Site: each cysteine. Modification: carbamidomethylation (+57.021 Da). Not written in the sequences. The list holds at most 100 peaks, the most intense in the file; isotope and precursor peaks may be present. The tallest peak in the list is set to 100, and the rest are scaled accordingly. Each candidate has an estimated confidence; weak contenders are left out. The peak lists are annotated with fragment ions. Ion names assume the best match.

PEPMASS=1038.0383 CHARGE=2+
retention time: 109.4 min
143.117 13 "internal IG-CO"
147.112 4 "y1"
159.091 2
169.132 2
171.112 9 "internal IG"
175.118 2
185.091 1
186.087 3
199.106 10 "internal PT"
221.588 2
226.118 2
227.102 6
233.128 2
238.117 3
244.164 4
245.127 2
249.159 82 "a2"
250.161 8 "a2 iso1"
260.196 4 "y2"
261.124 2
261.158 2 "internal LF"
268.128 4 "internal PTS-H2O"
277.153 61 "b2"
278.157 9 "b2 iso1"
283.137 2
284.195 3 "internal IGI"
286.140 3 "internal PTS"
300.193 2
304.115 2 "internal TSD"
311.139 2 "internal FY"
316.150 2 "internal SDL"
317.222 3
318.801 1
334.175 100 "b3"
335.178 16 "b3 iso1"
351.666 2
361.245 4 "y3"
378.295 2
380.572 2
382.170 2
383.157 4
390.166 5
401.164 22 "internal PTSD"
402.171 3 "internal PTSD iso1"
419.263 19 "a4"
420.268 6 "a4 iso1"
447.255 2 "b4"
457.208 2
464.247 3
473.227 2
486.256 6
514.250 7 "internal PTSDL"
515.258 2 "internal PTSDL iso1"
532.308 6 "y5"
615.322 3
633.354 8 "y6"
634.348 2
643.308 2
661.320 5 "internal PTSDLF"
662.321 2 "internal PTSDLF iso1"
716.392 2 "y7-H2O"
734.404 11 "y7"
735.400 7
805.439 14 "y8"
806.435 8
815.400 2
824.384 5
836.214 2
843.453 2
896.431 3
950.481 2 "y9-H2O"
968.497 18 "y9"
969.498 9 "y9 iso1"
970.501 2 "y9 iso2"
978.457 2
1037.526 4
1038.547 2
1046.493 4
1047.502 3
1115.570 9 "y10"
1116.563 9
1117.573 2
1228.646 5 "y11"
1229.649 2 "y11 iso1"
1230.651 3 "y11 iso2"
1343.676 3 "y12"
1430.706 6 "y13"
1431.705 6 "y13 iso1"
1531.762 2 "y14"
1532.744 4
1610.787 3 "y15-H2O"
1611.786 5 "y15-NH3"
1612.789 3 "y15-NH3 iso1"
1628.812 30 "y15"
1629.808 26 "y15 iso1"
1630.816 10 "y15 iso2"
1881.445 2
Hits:
- YIGIPTSDLFYATTGNTLK: 99%
Chemical formula: C96H147N21O30
Theoretical neutral mass: 2074.0623 Da
Precursor error: -0.1 ppm
Explained intensity: 81%
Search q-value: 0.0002
From protein: EfeO-type cupredoxin-like domain-containing protein (NITMOv2_4492, A0A0K2GIV1)
Position in protein: 123-141
Observed mass: 2074.062 Da

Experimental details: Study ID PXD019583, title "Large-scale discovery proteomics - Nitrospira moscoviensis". The specimen is from Nitrospira moscoviensis. The sample: run type: fraction series; strain: M-1; genome: NZ_CP011801.1; material: cells; medium: NOB mineral salts medium with nitrite; setting: membrane bioreactor, steady state; extract: soluble protein fraction, high pH reversed-phase fractionated; fraction: high pH fraction 7. Proteins were proteolysed with trypsin. Measurements were performed with Q Exactive as the instrument.